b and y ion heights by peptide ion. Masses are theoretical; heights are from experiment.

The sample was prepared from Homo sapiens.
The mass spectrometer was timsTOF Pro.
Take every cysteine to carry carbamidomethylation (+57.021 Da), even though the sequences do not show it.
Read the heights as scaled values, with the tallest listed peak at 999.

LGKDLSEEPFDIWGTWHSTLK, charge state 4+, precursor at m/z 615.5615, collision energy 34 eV
BEGIN PEAKS
1. 1228.647	372 <y10>
2. 1116.557	150 <b10>
3. 1115.563	999 <y9>
4. 929.484	509 <y8>
5. 923.444	366 <y15++>
6. 872.462	320 <y7>
7. 872.436	379 <b8>
8. 794.388	673 <b14++>
9. 771.415	490 <y6>
10. 745.875	758 <y12++>
11. 743.393	327 <b7>
12. 614.827	993 <y10++>
13. 614.351	692 <b6>
14. 585.336	490 <y5>
15. 527.319	536 <b5>
16. 465.246	600 <y8++>
17. 448.277	600 <y4>
18. 372.200	908 <b7++>
19. 361.245	464 <y3>
END PEAKS

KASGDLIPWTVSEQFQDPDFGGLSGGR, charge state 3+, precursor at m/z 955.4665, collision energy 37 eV
BEGIN PEAKS
1. 1384.711	277 <b13>
2. 1352.623	99 <y13>
3. 1289.614	575 <y24++>
4. 1255.668	204 <b12>
5. 1205.555	387 <y12>
6. 1188.561	455 <b22++>
7. 1168.636	366 <b11>
8. 1131.539	382 <b20++>
9. 1090.506	460 <y20++>
10. 1077.496	194 <y11>
11. 1069.568	209 <b10>
12. 968.520	183 <b9>
13. 962.469	523 <y10>
14. 951.965	408 <b17++>
15. 894.452	209 <b16++>
16. 865.416	366 <y9>
17. 848.882	298 <y16++>
18. 750.389	110 <y8>
19. 740.844	68 <y14++>
20. 685.388	445 <b7>
21. 676.815	450 <y13++>
22. 603.321	999 <y7>
23. 603.281	230 <y12++>
24. 572.304	371 <b6>
25. 535.287	460 <b10++>
26. 489.278	481 <y5>
27. 481.738	696 <y10++>
28. 459.220	366 <b5>
29. 376.194	241 <y4>
30. 289.162	555 <y3>
END PEAKS

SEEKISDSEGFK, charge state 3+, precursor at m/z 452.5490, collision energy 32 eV
BEGIN PEAKS
1. 882.420	223 <y8>
2. 876.395	439 <b8>
3. 769.336	516 <y7>
4. 682.304	127 <y6>
5. 634.804	337 <y11++>
6. 587.304	439 <b5>
7. 567.277	465 <y5>
8. 505.761	999 <y9++>
9. 480.245	643 <y4>
10. 385.172	350 <y7++>
11. 351.203	452 <y3>
12. 294.181	414 <y2>
13. 217.082	509 <b2>
END PEAKS

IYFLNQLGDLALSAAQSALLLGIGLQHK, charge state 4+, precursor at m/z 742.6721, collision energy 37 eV
BEGIN PEAKS
1. 1606.927	114 <y16>
2. 1519.896	146 <y15>
3. 1448.858	75 <y14>
4. 1377.821	47 <y13>
5. 1249.763	129 <y12>
6. 1248.662	127 <b11>
7. 1177.625	52 <b10>
8. 1162.731	118 <y11>
9. 1095.136	180 <y22++>
10. 1091.693	174 <y10>
11. 1064.541	333 <b9>
12. 1038.594	292 <y21++>
13. 978.609	135 <y9>
14. 952.570	159 <y19++>
15. 949.514	133 <b8>
16. 896.028	135 <y18++>
17. 892.493	95 <b7>
18. 865.525	745 <y8>
19. 860.509	243 <y17++>
20. 803.967	844 <y16++>
21. 779.409	363 <b6>
22. 760.451	301 <y15++>
23. 752.441	999 <y7>
24. 724.933	666 <y14++>
25. 695.420	215 <y6>
26. 689.414	226 <y13++>
27. 651.350	193 <b5>
28. 625.385	292 <y12++>
29. 582.336	385 <y5>
30. 546.350	322 <y10++>
31. 537.307	155 <b4>
32. 525.314	297 <y4>
33. 433.266	120 <y8++>
34. 424.223	610 <b3>
35. 412.230	161 <y3>
36. 284.172	245 <y2>
37. 277.155	80 <b2>
END PEAKS

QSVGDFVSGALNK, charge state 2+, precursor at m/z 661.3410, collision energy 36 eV
BEGIN PEAKS
1. 1175.569	353 <b12>
2. 1106.584	646 <y11>
3. 1007.516	597 <y10>
4. 835.467	500 <y8>
5. 820.384	256 <b8>
6. 688.399	877 <y7>
7. 589.330	889 <y6>
8. 502.298	999 <y5>
9. 445.277	658 <y4>
END PEAKS

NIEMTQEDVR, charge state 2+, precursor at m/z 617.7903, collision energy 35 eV
BEGIN PEAKS
1. 1007.446	690 <y8>
2. 878.404	999 <y7>
3. 747.363	396 <y6>
4. 646.315	579 <y5>
5. 357.177	943 <b3>
6. 274.187	801 <y2>
END PEAKS